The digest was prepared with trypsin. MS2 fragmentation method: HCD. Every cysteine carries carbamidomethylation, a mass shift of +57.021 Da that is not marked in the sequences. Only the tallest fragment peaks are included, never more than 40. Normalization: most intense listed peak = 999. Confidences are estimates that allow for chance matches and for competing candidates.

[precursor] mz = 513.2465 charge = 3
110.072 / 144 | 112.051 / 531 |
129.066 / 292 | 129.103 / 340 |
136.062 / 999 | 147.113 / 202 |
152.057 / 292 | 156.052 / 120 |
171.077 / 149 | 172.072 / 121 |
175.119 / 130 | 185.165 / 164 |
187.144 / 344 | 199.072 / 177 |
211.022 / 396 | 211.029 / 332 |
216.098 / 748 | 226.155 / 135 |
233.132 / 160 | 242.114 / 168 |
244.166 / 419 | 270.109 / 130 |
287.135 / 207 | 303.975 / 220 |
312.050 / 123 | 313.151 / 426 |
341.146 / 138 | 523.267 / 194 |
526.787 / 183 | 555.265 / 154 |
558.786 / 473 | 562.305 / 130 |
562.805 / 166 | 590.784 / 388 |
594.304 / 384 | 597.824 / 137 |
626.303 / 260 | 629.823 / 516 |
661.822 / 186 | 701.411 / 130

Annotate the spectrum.
147.113 y1
244.166 y2
701.411 y6
555.265 y9^2+
590.784 y10^2+
626.303 y11^2+
661.822 y12^2+
216.098 b2
287.135 b3
129.103 y1-H2O
226.155 y2-H2O
523.267 y9-CH4SO^2+
558.786 y10-CH4SO^2+
594.304 y11-CH4SO^2+
629.823 y12-CH4SO^2+
199.072 b2-NH3
270.109 b3-NH3
341.146 b4-NH3

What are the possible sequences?
TNAAAM(ox)NM(ox)GRPFPK - confident, 99%

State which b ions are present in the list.
b2 and b3.

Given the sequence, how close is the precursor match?
The mass error is 0.0 ppm, as the calculated m/z is 513.2465.

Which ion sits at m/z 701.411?
The identity of the m/z 701.411 peak is y6: the last 6 residues (GRPFPK), charge 1+.